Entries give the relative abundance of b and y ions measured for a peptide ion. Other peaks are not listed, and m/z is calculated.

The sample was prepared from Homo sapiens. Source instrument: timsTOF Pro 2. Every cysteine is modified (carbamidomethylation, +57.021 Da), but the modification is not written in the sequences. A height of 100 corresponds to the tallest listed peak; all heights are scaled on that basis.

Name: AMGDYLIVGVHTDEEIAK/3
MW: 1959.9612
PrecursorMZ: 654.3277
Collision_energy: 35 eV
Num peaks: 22
375.1333 54 b4
460.2766 26 y4
471.7300 41 y8++
549.7749 70 y10++
599.3091 100 y11++
629.3184 24 b12++
655.8512 93 y12++
704.3461 22 y6
712.3932 48 y13++
751.3532 32 b14++
793.9249 38 y14++
805.3938 39 y7
815.8745 51 b15++
851.4384 52 y15++
879.9491 55 y16++
920.4546 46 b9
942.4527 39 y8
1019.5230 44 b10
1041.5211 38 y9
1098.5426 36 y10
1197.6110 18 y11
1310.6951 23 y12

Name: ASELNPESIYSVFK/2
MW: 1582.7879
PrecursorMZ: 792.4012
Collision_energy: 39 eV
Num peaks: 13
288.1190 86 b3
393.2496 76 y3
401.2031 33 b4
480.2816 22 y4
515.2460 61 b5
643.3450 33 y5
756.4291 40 y6
843.4611 46 y7
941.4575 72 b9
972.5037 49 y8
1069.5564 100 y9
1183.5994 53 y10
1296.6835 74 y11

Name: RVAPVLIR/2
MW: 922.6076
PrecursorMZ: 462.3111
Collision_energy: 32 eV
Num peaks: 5
523.3351 89 b5
597.4083 100 y5
636.4191 85 b6
668.4454 88 y6
767.5138 86 y7

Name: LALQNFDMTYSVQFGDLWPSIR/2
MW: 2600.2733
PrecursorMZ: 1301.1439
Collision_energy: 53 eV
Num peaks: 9
426.2711 74 b4
472.2878 84 y4
540.3140 81 b5
658.3671 57 y5
687.3824 36 b6
886.4781 43 y7
933.4499 100 b8
943.4996 44 y8
1218.6266 43 y10

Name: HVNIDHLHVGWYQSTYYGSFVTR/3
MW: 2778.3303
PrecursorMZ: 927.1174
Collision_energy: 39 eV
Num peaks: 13
561.7938 100 b10++
654.8146 51 y11++
666.3569 66 y6
716.3475 45 b6
829.4203 56 y7
829.4315 85 b7
843.9104 56 b14++
907.4308 47 y15++
966.4904 35 b8
975.9659 49 b16++
992.4836 24 y8
1093.5312 45 y9
1272.1088 34 y21++

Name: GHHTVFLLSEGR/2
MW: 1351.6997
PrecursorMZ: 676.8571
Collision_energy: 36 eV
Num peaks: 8
332.1466 100 b3
433.1942 76 b4
561.2991 73 y5
821.4516 79 y7
905.4992 53 b8
920.5200 91 y8
1021.5677 89 y9
1158.6266 66 y10

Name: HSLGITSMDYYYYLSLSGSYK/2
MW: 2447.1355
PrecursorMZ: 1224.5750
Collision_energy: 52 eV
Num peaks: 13
225.0982 100 b2
338.1823 48 b3
397.2082 86 y3
454.2296 80 y4
541.2617 62 y5
654.3457 48 y6
696.3675 43 b7
741.3777 33 y7
827.4080 63 b8
1017.5251 60 y9
1105.4983 38 b10
1268.5616 11 b11
1431.6249 55 b12

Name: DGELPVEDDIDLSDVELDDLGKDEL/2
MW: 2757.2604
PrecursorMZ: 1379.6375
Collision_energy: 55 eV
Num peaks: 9
302.0983 74 b3
561.2878 100 y5
789.3989 61 y7
855.3730 9 b8
1146.5525 80 y10
1311.5951 33 b12
1398.6271 52 b13
1447.6798 51 y13
1675.7909 63 y15

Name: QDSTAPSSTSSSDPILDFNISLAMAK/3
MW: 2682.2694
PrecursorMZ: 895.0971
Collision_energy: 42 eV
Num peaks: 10
420.2275 54 y4
503.2096 47 b5
687.2944 16 b7
716.8970 57 y13++
733.4277 100 y7
847.4706 21 y8
994.5390 41 y9
1109.5659 28 y10
1222.6500 30 y11
1251.4972 7 b13

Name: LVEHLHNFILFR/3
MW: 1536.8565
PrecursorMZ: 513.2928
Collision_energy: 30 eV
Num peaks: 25
322.1874 32 y2
342.2024 28 b3
365.2057 42 b6++
422.2272 49 b7++
435.2714 57 y3
473.7665 27 y7++
479.2613 15 b4
495.7614 29 b8++
530.3085 39 y8++
548.3555 52 y4
592.3453 12 b5
598.8380 35 y9++
663.3593 28 y10++
682.3797 31 b11++
695.4239 100 y5
712.8935 33 y11++
729.4042 18 b6
809.4669 20 y6
843.4471 19 b7
946.5258 69 y7
990.5156 16 b8
1059.6099 20 y8
1103.5996 10 b9
1196.6687 11 y9
1325.7113 14 y10

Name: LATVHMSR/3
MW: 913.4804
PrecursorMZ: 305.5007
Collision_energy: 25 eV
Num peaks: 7
262.1510 41 y2
265.6288 52 y4++
385.2445 34 b4
393.1915 52 y3
530.2504 100 y4
629.3188 31 y5
730.3665 33 y6

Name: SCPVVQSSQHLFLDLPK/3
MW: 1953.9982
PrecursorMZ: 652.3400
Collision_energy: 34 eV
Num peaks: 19
244.1656 44 y2
345.1227 44 b3
357.2496 34 y3
444.1911 27 b4
472.2766 40 y4
543.2595 21 b5
585.3607 35 y5
599.3350 59 y10++
642.8510 44 y11++
706.8802 27 y12++
732.4291 33 y6
756.4145 100 y13++
805.9487 30 y14++
845.5131 20 y7
854.4750 63 y15++
904.9536 40 b16++
1110.6306 37 y9
1197.6626 40 y10
1284.6947 24 y11

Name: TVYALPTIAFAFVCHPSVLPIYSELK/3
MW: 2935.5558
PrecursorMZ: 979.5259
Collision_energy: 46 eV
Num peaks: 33
201.1234 21 b2
260.1969 31 y2
364.1867 100 b3
435.2238 85 b4
476.2715 28 y4
548.3079 49 b5
639.3348 23 y5
691.8876 24 y12++
746.4083 29 b7
752.4189 26 y6
771.9029 31 y13++
821.4371 32 y14++
846.4343 6 b15++
849.4716 29 y7
859.4924 20 b8
894.9608 46 b16++
894.9713 33 y15++
930.4899 37 y16++
930.5295 30 b9
962.5557 26 y8
1004.0240 70 y17++
1039.5426 81 y18++
1096.0846 23 y19++
1146.6085 27 y20++
1148.6561 8 y10
1195.1349 57 y21++
1245.7089 36 y11
1251.6769 42 y22++
1287.1954 23 y23++
1368.7272 25 y24++
1382.7678 16 y12
1542.7985 15 y13
1641.8669 3 y14